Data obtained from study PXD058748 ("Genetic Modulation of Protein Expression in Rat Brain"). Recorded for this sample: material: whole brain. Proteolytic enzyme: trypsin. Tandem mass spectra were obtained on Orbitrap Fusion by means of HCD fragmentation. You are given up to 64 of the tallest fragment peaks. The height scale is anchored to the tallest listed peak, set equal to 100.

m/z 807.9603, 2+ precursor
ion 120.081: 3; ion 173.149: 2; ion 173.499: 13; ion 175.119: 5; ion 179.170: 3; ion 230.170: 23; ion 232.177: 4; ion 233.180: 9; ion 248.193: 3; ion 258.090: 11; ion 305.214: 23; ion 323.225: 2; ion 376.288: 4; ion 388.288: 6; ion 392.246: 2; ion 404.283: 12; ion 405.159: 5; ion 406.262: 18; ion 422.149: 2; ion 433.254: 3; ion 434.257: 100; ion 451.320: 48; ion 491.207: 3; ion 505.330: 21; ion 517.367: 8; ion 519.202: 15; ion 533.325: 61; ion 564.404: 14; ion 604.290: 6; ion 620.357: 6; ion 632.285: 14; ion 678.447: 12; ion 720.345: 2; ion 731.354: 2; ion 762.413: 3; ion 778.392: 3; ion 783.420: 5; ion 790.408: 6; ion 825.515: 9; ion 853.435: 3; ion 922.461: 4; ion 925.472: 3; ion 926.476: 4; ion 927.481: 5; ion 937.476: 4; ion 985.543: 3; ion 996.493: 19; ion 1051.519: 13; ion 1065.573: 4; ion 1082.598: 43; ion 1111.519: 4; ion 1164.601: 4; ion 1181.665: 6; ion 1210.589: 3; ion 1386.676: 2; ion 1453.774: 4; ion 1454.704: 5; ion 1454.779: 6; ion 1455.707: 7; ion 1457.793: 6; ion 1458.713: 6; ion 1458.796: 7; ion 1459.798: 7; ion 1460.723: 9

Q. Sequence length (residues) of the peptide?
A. 8 residues.

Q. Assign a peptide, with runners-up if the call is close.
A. [TMTpro]-EVPC[Carbamidomethyl]FNIK[TMTpro] (prob. 0.99)

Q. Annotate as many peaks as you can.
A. 451.320 is y1 | 564.404 is y2 | 678.447 is y3 | 825.515 is y4 | 985.543 is y5 | 1082.598 is y6 | 1181.665 is y7 | 434.257 is b1 | 533.325 is b2 | 790.408 is b4 | 937.476 is b5 | 1051.519 is b6 | 1164.601 is b7 | 1065.573 is y6-NH3 | 406.262 is a1 | 505.330 is a2 | 762.413 is a4 | 258.090 is int PC[Carbamidomethyl] | 405.159 is int PC[Carbamidomethyl]F | 422.149 is int C[Carbamidomethyl]FN | 519.202 is int PC[Carbamidomethyl]FN | 632.285 is int PC[Carbamidomethyl]FNI | 120.081 is imm(F) | 305.214 is whole tag